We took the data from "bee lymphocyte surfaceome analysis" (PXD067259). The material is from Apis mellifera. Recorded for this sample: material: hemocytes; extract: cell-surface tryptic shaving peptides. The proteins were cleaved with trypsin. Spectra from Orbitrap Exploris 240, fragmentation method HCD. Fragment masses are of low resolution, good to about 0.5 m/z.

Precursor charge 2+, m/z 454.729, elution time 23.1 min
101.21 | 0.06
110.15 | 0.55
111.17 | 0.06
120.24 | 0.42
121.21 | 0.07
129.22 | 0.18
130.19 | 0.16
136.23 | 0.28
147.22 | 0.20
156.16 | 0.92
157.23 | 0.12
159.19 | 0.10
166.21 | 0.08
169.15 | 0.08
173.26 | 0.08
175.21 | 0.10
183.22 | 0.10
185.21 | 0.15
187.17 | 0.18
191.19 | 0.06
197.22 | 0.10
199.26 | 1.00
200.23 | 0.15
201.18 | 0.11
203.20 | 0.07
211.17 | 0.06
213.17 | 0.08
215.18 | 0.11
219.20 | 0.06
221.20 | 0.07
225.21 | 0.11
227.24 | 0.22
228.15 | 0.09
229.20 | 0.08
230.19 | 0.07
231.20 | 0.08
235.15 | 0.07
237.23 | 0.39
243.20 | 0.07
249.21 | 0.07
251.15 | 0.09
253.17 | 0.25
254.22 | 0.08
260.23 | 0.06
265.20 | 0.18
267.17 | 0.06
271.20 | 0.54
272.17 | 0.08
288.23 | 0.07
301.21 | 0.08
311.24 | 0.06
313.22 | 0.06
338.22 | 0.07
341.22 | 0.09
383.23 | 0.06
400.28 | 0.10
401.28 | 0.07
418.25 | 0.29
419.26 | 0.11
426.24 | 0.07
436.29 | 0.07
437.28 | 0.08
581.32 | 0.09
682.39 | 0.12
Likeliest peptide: LITYFDH - 0.98
Formula: C44H61N9O12 | Calculated mass: 907.4440 Da | Bonds covered: 5 of 6 | From protein: Hexamerin 70b (Hex70b, Q6J4Q1) | Termini: one end was not made by the enzyme | Order not fixed by the main ion series: none
Peaks accounted for:
101.21 | 0.06 <n/a>
110.15 | 0.55 <imm(H)>
111.17 | 0.06 <n/a>
120.24 | 0.42 <imm(F)>
121.21 | 0.07 <n/a>
129.22 | 0.18 <n/a>
130.19 | 0.16 <n/a>
136.23 | 0.28 <imm(Y)>
147.22 | 0.20 <n/a>
156.16 | 0.92 <y(1)>
157.23 | 0.12 <n/a>
159.19 | 0.10 <n/a>
166.21 | 0.08 <n/a>
169.15 | 0.08 <n/a>
173.26 | 0.08 <n/a>
175.21 | 0.10 <n/a>
183.22 | 0.10 <n/a>
185.21 | 0.15 <n/a>
187.17 | 0.18 <n/a>
191.19 | 0.06 <n/a>
197.22 | 0.10 <n/a>
199.26 | 1.00 <a(2)>
200.23 | 0.15 <n/a>
201.18 | 0.11 <n/a>
203.20 | 0.07 <n/a>
211.17 | 0.06 <n/a>
213.17 | 0.08 <n/a>
215.18 | 0.11 <n/a>
219.20 | 0.06 <n/a>
221.20 | 0.07 <n/a>
225.21 | 0.11 <n/a>
227.24 | 0.22 <b(2)>
228.15 | 0.09 <n/a>
229.20 | 0.08 <n/a>
230.19 | 0.07 <n/a>
231.20 | 0.08 <n/a>
235.15 | 0.07 <n/a>
237.23 | 0.39 <n/a>
243.20 | 0.07 <n/a>
249.21 | 0.07 <n/a>
251.15 | 0.09 <n/a>
253.17 | 0.25 <y(2)-H2O>
254.22 | 0.08 <n/a>
260.23 | 0.06 <n/a>
265.20 | 0.18 <n/a>
267.17 | 0.06 <n/a>
271.20 | 0.54 <y(2)>
272.17 | 0.08 <n/a>
288.23 | 0.07 <n/a>
301.21 | 0.08 <n/a>
311.24 | 0.06 <n/a>
313.22 | 0.06 <n/a>
338.22 | 0.07 <n/a>
341.22 | 0.09 <n/a>
383.23 | 0.06 <n/a>
400.28 | 0.10 <y(3)-H2O>
401.28 | 0.07 <n/a>
418.25 | 0.29 <y(3)>
419.26 | 0.11 <y(3) M+1>
426.24 | 0.07 <n/a>
436.29 | 0.07 <n/a>
437.28 | 0.08 <n/a>
581.32 | 0.09 <y(4)>
682.39 | 0.12 <y(5)>